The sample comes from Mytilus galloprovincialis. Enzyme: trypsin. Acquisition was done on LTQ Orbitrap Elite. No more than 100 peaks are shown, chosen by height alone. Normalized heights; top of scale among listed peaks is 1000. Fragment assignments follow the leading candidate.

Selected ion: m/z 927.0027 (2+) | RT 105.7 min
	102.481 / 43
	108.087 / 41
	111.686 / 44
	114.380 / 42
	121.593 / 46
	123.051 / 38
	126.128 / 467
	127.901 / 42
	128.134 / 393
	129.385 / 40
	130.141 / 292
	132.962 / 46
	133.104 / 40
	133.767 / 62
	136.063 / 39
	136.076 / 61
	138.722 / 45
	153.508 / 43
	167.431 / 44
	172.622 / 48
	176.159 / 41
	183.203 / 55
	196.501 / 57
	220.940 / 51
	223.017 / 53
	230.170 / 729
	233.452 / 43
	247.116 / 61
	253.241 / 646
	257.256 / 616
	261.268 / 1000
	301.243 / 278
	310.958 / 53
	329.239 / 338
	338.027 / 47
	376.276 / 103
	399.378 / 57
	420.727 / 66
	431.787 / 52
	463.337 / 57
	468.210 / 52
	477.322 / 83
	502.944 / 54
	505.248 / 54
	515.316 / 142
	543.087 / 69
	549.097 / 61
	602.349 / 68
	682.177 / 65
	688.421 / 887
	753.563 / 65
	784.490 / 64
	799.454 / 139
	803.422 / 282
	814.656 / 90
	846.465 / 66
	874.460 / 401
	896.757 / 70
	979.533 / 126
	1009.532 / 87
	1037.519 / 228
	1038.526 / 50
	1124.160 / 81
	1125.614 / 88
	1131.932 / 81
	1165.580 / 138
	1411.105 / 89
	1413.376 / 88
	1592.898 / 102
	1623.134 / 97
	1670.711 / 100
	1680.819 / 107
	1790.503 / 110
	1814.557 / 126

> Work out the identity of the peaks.
y1	376.276
y2	477.322
y4	688.421
y6	979.533
b1	329.239
b2	515.316
b3	602.349
b5	803.422
b6	874.460
b7	1037.519
b8	1165.580
y5-NH3	799.454
a1	301.243
a6	846.465
a7	1009.532
Y immonium	136.076
cleaved tag	230.170
reporter ion	126.128
reporter ion	128.134
reporter ion	130.141
b7 isotope	1038.526

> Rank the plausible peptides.
[+229.1629]-VWSSNAYQPNTK[+229.1629]
Confidence in the match: 99%
Other contenders: none found

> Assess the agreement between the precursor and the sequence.
Since the calculated m/z is 927.0015, the error works out to +1.3 ppm.

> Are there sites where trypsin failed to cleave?
Zero.